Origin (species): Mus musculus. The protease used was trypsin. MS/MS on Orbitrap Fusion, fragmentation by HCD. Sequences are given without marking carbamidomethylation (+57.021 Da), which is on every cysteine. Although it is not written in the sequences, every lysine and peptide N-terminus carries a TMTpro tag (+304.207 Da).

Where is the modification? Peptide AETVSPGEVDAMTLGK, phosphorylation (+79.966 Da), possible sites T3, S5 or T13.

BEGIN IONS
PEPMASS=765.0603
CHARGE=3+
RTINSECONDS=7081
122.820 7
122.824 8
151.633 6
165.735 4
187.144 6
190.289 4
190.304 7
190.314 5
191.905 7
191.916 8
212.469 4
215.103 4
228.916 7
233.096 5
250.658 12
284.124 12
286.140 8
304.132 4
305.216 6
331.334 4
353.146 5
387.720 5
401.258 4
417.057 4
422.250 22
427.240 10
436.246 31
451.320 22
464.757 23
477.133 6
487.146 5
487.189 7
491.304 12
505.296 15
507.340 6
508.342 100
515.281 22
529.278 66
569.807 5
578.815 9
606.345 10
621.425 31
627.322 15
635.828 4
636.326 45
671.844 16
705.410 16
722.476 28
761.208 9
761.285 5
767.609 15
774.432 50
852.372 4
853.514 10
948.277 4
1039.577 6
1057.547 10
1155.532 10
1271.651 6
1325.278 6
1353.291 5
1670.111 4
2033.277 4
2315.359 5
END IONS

The peptide is AETVS(ph)PGEVDAMTLGK, with the modification on S5. Ion evidence (b3 at 606.345 and b4 at 705.410) fits S5, not T3. Fits S5, not T13: y4 at 722.476, y5 at 853.514 and b8 at 1155.532.

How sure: 0.99
Fragment annotation: 284.124 -> internal-PGE; 286.140 -> internal-GEV; 304.132 -> internal-AMT; 305.216 -> whole tag; 451.320 -> y1; 505.296 -> b2; 508.342 -> y2; 606.345 -> b3; 621.425 -> y3; 705.410 -> b4; 722.476 -> y4; 774.432 -> b5-H3PO4; 853.514 -> y5; 1039.577 -> y7; 1057.547 -> b8-H3PO4; 1155.532 -> b8; 1271.651 -> b10-H3PO4